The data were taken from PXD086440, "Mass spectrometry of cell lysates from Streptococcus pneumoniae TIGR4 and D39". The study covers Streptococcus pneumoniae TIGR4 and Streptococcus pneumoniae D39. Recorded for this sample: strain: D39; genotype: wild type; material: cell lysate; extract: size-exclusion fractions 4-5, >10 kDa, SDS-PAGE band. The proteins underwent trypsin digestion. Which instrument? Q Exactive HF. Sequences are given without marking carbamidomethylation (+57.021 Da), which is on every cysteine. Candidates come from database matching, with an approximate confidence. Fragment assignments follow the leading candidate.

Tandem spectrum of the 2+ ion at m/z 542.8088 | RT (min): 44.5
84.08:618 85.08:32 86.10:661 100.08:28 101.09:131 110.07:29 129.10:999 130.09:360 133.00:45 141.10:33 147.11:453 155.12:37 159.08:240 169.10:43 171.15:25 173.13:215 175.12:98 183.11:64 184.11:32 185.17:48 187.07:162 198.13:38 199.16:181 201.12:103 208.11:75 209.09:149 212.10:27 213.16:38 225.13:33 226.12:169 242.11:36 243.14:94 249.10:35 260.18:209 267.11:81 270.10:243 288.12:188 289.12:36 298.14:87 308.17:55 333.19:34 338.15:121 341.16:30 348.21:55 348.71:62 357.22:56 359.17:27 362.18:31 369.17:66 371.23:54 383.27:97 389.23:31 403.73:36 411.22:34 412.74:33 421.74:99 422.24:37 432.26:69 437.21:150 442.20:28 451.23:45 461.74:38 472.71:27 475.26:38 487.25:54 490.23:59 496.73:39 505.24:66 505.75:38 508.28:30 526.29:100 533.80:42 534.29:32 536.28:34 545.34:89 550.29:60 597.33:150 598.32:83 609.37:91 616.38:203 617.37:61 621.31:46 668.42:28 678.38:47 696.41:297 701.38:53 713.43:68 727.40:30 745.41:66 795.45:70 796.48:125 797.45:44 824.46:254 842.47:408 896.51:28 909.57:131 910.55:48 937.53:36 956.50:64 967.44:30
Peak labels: 175.12 -> y1 +R, 333.19 -> y3 +TG, 432.26 -> y4 +V, 545.34 -> y5 +I, 616.38 -> y6 +A, 745.41 -> y7 +E, 842.47 -> y8 +P, 421.74 -> y8^2+, 956.50 -> y9 +N, 243.14 -> b2 +KN, 727.40 -> y7-18, 824.46 -> y8-18, 412.74 -> y8-18^2+, 226.12 -> b2-17, 451.23 -> b4-18, 533.80 -> precursor-18^2+, 534.29 -> precursor-17^2+, 298.14 -> internal PEA, 371.23 -> internal IVTG, 86.10 -> immonium L/I
Ranked matches:
* KNPEAIVTGR, 0.99
Modified residues: none
Elemental formula: C46H81N15O15
Theoretical neutral mass: 1083.6037 Da
Explained intensity: 25%
Bond coverage: 8 of 9
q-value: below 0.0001
Protein: Phosphate-specific transport system accessory protein PhoU (SPD_1227, A0A0H2ZMB2)
Measured neutral mass: 1083.603 Da
Order not fixed by the main ion series: T8-G9